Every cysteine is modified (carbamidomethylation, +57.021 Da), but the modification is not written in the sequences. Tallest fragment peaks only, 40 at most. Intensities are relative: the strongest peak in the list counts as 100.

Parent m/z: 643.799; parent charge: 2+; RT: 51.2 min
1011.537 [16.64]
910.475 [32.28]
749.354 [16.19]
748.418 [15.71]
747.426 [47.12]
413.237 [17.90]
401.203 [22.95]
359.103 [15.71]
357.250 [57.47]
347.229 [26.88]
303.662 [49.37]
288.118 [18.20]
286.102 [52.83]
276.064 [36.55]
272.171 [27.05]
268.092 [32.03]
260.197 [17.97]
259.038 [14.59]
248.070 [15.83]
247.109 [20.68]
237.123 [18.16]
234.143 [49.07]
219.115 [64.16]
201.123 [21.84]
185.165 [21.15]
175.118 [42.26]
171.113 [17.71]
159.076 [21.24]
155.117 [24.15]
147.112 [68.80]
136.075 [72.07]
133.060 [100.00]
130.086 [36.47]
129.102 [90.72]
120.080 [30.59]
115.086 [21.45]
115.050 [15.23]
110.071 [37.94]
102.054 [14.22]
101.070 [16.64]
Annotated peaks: 147.112 (y1); 234.143 (y2); 347.229 (y3); 747.426 (y7); 910.475 (y8); 1011.537 (y9); 276.064 (b2); 129.102 (y1-H2O); 130.086 (y1-NH3); 359.103 (b3-H2O); 248.070 (a2); 288.118 (int(GTE)); 401.203 (int(GTEI)); 102.054 (Imm-E); 136.075 (Imm-Y)
Candidate: DCTYGTEIISK [99%]
Chemical formula: C54H87N13O21S; Monoisotopic mass: 1285.5860 Da; From protein: Tuftelin-interacting protein 11 (TFIP11, Q9UBB9); Residues: 444-454; Species: Homo sapiens; Measured neutral mass: 1285.583 Da; Residues the ladder does not order: D1-C2, G5-I8

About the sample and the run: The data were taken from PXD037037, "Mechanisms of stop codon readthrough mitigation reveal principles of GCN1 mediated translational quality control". Organisms in this study: Caenorhabditis elegans and Homo sapiens. The proteins had been digested by trypsin. Fragmentation by HCD; spectra measured on Q Exactive HF.